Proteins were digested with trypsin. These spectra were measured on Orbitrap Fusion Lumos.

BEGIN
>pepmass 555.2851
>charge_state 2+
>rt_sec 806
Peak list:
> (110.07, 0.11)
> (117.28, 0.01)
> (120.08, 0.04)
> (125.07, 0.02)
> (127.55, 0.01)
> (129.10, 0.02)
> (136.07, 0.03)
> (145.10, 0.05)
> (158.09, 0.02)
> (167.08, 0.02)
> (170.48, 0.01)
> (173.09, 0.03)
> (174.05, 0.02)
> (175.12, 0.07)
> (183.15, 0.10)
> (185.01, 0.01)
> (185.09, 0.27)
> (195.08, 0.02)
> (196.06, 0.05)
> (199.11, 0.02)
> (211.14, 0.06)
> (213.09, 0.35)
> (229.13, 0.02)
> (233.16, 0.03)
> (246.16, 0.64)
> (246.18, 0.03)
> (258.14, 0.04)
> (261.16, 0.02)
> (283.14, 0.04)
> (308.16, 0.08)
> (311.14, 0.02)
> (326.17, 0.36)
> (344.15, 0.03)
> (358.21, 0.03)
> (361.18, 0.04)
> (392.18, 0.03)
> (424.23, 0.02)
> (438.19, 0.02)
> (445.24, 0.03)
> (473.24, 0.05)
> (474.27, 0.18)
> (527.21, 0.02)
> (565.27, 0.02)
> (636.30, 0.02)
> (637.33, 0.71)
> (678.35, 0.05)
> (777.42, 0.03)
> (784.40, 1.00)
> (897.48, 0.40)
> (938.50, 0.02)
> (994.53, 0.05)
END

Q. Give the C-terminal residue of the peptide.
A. R, that is, arginine.

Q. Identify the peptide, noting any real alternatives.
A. DPLFYLDAR (0.99)

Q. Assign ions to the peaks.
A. y1+ 175.12, y2+ 246.16, y3+ 361.18, y4+ 474.27, y5+ 637.33, y6+ 784.40, y7+ 897.48, y8+ 994.53, b2+ 213.09, b3+ 326.17, b4+ 473.24, b5+ 636.30, y1-NH3+ 158.09, y2-NH3+ 229.13, y3-NH3+ 344.15, b2-H2O+ 195.08, b3-H2O+ 308.16, a2+ 185.09, a4+ 445.24, internal-PL-CO 183.15, internal-PL 211.14, internal-LF-CO 233.16, internal-LF 261.16, internal-FY-CO 283.14, internal-FY 311.14, internal-PLF 358.21, internal-YLD 392.18, Imm-F 120.08, Imm-Y 136.07

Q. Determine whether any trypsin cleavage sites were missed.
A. Count: 0.

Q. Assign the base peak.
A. m/z 784.40 represents y6+, namely the last 6 residues (FYLDAR), charge 1+.

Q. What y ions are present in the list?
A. y1, y2, y3, y4, y5, y6, y7 and y8.